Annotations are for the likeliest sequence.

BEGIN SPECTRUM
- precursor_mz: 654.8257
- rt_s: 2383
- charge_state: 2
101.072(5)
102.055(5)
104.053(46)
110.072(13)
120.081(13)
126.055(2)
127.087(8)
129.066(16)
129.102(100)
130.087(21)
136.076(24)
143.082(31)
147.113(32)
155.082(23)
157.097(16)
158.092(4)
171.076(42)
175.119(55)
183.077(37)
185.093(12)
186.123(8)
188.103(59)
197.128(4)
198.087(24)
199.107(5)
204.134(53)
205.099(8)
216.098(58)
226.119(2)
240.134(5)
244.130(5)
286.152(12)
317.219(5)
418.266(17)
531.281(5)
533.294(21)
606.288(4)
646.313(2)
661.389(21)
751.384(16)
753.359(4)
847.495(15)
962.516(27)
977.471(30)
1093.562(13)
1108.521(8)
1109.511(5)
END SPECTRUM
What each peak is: 147.113 = y1 +K; 204.134 = y2 +G; 317.219 = y3 +L; 418.266 = y4 +T; 533.294 = y5 +D; 661.389 = y6 +K; 847.495 = y8 +SV; 962.516 = y9 +D; 1093.562 = y10 +M; 216.098 = b2 +NT; 129.102 = y1-H2O; 130.087 = y1-NH3; 186.123 = y2-H2O; 198.087 = b2-H2O; 188.103 = a2; 646.313 = p-NH3 2+; 244.130 = internal-KD; 104.053 = M immonium
Peptide candidates:
#1 NTMDSVKDTLGK: 99%
Mods: none
Chemical formula: C53H93N15O21S
Share of listed intensity explained: 56%
Bond coverage: 9 of 11
Observed mass: 1307.637 Da
Order not fixed by the main ion series: N1-T2, S5-V6

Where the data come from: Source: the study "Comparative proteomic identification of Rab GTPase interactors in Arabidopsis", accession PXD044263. Sample origin: Arabidopsis thaliana. Experimental condition: strain: Col-0; material: roots; treatment: naphthyl acetic acid; dose: 5 µM; time: 3 days after treatment (17 days growth); medium: 0.3x Murashige and Skoog, 1% sucrose, liquid; extract: anti-GFP co-immunoprecipitation of crosslinked microsomes. Protease for the digest: trypsin. Acquisition was done on Q Exactive.